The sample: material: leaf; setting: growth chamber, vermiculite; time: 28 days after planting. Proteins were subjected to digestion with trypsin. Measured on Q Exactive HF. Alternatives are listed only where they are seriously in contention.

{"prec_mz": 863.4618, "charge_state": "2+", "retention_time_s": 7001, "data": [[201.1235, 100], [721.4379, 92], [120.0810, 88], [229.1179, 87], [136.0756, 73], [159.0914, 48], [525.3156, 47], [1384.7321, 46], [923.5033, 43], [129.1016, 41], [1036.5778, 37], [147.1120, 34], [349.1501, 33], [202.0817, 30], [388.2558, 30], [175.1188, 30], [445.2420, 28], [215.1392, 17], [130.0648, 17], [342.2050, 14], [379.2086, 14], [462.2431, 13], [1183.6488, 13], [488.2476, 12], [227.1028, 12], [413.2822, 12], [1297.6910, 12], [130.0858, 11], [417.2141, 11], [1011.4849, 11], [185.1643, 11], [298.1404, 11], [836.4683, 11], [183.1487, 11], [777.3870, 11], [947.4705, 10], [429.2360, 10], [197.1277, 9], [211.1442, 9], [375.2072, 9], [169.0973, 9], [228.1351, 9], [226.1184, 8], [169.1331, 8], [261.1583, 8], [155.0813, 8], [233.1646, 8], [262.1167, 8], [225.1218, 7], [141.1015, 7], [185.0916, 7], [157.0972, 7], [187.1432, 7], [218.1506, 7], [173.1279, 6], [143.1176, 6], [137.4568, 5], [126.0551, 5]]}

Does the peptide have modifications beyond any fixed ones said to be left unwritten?
No, nothing to report.

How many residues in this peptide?
Its length is 16 residues.

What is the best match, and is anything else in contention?
DLISNFLSDPVHGAIK, 0.98

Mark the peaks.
{"120.0810": "imm(F)", "129.1016": "y1-H2O", "130.0858": "y1-NH3", "147.1120": "y1", "169.1331": "internal-PV-CO", "197.1277": "internal-PV", "201.1235": "a2", "202.0817": "internal-SN", "229.1179": "b2", "233.1646": "internal-FL-CO", "261.1583": "internal-FL", "262.1167": "internal-NF", "342.2050": "b3", "349.1501": "internal-SNF", "379.2086": "internal-HGAI", "388.2558": "y4", "429.2360": "b4", "462.2431": "y9++", "525.3156": "y5", "721.4379": "y7", "836.4683": "y8", "923.5033": "y9", "1036.5778": "y10", "1183.6488": "y11", "1297.6910": "y12", "1384.7321": "y13"}

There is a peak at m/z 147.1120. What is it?
m/z 147.1120 is y1: the last residue (K), charge 1+.

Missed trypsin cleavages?
Zero missed sites.